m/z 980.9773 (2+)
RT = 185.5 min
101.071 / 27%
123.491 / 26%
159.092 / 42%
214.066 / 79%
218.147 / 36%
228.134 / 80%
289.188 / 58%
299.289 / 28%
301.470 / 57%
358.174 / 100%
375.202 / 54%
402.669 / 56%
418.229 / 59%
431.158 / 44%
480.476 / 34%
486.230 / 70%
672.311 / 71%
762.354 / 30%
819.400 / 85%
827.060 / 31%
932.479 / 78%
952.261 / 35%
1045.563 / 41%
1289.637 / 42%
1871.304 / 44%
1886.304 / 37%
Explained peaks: y2 = 218.147; y3 = 289.188; y4 = 418.229; y7 = 819.400; y8 = 932.479; y9 = 1045.563; y11 = 1289.637; b3 = 358.174; b4 = 486.230; b5 = 672.311; int(VQ) = 228.134; int(FVQ) = 375.202; int(WDE) = 431.158; imm(Q) = 101.071; imm(W) = 159.092
Best match: [Gln->pyro-Glu]-QFVQWDELLC[Carbamidomethyl]QLEAAK (prob. 99%)
Mods: cyclisation to pyroglutamate on the N-terminus and carbamidomethylation on C10; Formula: C89H133N21O27S; Calculated monoisotopic mass: 1959.9400 Da; Precursor error: -0.0 ppm; Explained intensity: 66%; Backbone bonds with an ion: 9 of 15; Observed mass: 1959.940 Da; Order not fixed by the main ion series: Q1-V3, D6-E7, C10-L12, A15-K16

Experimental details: Sample from Sus scrofa domesticus. Proteolytic enzyme: trypsin. MS2 spectra: HCD, acquired on Q Exactive HF.